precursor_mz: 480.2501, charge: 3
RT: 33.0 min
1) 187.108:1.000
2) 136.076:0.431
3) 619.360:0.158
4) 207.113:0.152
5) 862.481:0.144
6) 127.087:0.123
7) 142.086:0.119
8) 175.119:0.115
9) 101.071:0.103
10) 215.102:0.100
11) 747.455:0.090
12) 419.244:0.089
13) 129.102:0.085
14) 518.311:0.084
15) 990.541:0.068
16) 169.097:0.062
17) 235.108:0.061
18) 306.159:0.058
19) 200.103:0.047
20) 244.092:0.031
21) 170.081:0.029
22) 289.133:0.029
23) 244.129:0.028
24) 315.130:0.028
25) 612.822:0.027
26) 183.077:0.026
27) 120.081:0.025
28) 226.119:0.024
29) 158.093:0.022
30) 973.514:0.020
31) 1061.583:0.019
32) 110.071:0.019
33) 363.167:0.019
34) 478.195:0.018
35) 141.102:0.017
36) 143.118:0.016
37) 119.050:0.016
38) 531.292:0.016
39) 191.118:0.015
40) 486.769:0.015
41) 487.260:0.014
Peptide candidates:
1) DVYAQDKTVIMR, near certain, 99%
Elemental formula: C62H103N17O20S
Theoretical neutral mass: 1437.7286 Da
Share of listed intensity explained: 84%
Bond coverage: 10 of 11
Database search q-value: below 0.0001
Residues whose order the peaks leave open: D1-V2
What each peak is: a2 187.108; immonium Y 136.076; y5 619.360; internal YA-28 207.113; y7 862.481; y1 175.119; immonium Q 101.071; b2 215.102; y6 747.455; y3 419.244; y4 518.311; y8 990.541; internal YA 235.108; y2 306.159; internal AQ 200.103; internal QD 244.092; y2-17 289.133; internal DK 244.129; internal AQD 315.130; y10^2+ 612.822; y1-17 158.093; y8-17 973.514; y9 1061.583; internal YAQ 363.167; internal YAQD 478.195; y9^2+ 531.292; y8-18^2+ 486.769; y8-17^2+ 487.260

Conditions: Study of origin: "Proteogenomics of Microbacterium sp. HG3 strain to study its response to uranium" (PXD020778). This sample is of Microbacterium sp. origin. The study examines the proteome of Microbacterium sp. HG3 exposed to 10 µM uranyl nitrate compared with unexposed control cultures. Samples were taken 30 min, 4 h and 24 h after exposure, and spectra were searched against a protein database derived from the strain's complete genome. Experimental condition: strain: HG3. Digestion: trypsin. The instrument was Q Exactive HF.